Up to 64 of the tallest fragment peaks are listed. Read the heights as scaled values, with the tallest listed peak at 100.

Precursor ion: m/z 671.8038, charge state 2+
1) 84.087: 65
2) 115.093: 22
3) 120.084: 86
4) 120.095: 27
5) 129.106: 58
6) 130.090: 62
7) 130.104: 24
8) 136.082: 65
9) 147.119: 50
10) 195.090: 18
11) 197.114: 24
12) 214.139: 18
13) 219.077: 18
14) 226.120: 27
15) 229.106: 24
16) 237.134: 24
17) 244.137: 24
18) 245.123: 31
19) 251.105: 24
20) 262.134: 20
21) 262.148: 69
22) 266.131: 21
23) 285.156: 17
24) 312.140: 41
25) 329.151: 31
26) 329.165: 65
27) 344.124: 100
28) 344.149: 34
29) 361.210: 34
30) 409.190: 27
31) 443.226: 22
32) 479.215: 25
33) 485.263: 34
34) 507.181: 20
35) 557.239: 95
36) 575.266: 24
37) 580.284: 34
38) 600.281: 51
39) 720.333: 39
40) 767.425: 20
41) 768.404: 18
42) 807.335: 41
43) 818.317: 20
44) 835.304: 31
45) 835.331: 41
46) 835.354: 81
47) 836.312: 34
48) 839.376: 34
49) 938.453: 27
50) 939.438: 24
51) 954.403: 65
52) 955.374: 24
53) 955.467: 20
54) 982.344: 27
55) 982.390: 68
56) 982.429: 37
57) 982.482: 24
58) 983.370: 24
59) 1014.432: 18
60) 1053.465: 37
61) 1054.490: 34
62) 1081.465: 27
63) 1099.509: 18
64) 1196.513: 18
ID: DGRPMDYFVDK
Assignment confidence: secure, 99%
PTMs: none; Molecular formula: C59H87N15O19S; Calculated monoisotopic mass: 1341.6023 Da; Mass error: -6.9 ppm; Matched intensity: 31%; Bond coverage: 6 of 10; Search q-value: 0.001; Protein: Multifunctional fusion protein (rpoB, A0A387L9F6); Position in protein: 2692-2702; Taxon: Helicobacter pylori; Neutral mass: 1341.593 Da; Residues whose order the peaks leave open: D1-R3, P4-M5, D6-Y7
Identified fragments:
- y_1-NH3, 130.090
- y_2, 262.134
- b_3, 329.151
- internal-PMD, 344.124
- y_3, 361.210
- b_4-NH3, 409.190
- internal-PMDY, 507.181
- b_5, 557.239
- a_7, 807.335
- b_7-NH3, 818.317
- b_7, 835.331
- a_8, 954.403
- b_8, 982.390
- y_8, 1014.432
- a_9, 1053.465
- b_9, 1081.465
- b_10, 1196.513

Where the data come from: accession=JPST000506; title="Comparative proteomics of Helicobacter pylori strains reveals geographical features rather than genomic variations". Experimental condition: organism: Helicobacter pylori. The digesting enzyme was trypsin.